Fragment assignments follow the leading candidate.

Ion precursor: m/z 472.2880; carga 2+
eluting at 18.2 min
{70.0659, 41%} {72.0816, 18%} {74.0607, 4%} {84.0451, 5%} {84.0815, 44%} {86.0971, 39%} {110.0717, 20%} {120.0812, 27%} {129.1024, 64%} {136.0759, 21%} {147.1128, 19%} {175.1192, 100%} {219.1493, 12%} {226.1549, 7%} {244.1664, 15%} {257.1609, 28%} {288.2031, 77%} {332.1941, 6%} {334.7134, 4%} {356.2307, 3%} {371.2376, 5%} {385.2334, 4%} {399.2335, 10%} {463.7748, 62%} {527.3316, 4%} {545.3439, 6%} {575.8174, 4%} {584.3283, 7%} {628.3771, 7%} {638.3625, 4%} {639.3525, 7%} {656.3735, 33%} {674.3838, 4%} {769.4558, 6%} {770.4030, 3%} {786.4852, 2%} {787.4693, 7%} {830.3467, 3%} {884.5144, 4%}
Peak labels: 175.12: y(1) +R, 288.20: y(2) +I, 545.34: y(4) +KE, 674.38: y(5) +E, 787.47: y(6) +L, 399.23: b(3) +RLE, 527.33: b(4) +K, 656.37: b(5) +E, 769.46: b(6) +I, 385.23: b(6) 2+, 638.36: b(5)-H2O, 639.35: b(5)-NH3, 371.24: a(3), 628.38: a(5), 463.77: precursor-NH3 2+, 84.05: E-H2O immonium, 84.08: K-NH3 immonium, 86.10: L/I immonium
Putative peptide: RLEKEIR, probability 0.99
PTMs: none
Calculated mass: 942.5611 Da
Error: +0.4 ppm
Backbone bonds with an ion: 6 of 6
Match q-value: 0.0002
Protein match: Hyaluronan mediated motility receptor (Hmmr, Q00547)
Residues: 87-93
Precursor neutral mass: 942.561 Da
Order taken from the database: none

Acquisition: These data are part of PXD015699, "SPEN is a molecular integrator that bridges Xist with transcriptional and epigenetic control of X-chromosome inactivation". The origin of the sample is Mus musculus. Conditions of this sample: material: nuclear extract; extract: GFP-trap immunoprecipitate. The proteins underwent trypsin digestion. Run on Q Exactive HF-X, fragmented with HCD.